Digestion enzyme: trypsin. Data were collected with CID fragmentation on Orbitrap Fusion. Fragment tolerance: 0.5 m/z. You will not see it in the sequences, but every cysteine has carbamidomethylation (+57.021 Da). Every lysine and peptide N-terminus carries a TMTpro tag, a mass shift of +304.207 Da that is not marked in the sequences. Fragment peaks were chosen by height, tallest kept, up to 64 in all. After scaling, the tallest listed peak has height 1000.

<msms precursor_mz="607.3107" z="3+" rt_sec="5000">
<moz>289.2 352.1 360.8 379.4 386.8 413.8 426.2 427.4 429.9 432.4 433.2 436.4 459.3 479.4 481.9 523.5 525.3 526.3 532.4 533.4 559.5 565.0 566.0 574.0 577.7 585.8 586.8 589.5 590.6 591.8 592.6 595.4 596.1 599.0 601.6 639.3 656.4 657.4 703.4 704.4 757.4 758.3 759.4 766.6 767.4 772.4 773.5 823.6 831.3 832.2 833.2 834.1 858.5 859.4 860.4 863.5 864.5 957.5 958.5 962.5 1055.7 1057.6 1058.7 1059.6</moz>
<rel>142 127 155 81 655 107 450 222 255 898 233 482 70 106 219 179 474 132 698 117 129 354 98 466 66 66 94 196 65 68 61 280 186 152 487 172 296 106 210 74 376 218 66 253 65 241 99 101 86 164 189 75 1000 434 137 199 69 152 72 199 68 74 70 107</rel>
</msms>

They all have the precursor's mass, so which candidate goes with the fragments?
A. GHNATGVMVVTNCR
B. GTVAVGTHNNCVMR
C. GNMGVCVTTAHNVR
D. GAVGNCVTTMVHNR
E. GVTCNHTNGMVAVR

The peptide is GAVGNCVTTMVHNR (D).

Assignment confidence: confident, 99%
Marked peaks: 858.5 = y7, 432.4 = b6++, 532.4 = b8++ or b3, 601.6 = p-H2O+++, 525.3 = y4, 574.0 = b9-H2O++, 426.2 = y3, 859.4 = y7 isotope, 757.4 = y6, 656.4 = y5, 429.9 = y7++, 766.6 = b12++, 481.9 = b7++, 758.3 = y6 isotope, 703.4 = b5, 962.5 = b7, 863.5 = b6, 589.5 = b4, 523.5 = b8-H2O++, 639.3 = y5-NH3 or b10-H2O++, 957.5 = y8, 289.2 = y2, 526.3 = y4 isotope, 559.5 = y9++, 657.4 = y5 isotope, 479.4 = y8++, 823.6 = b13++, 379.4 = y6++, 704.4 = b5 isotope, 958.5 = y8 isotope, 864.5 = b6 isotope, 590.6 = b4 isotope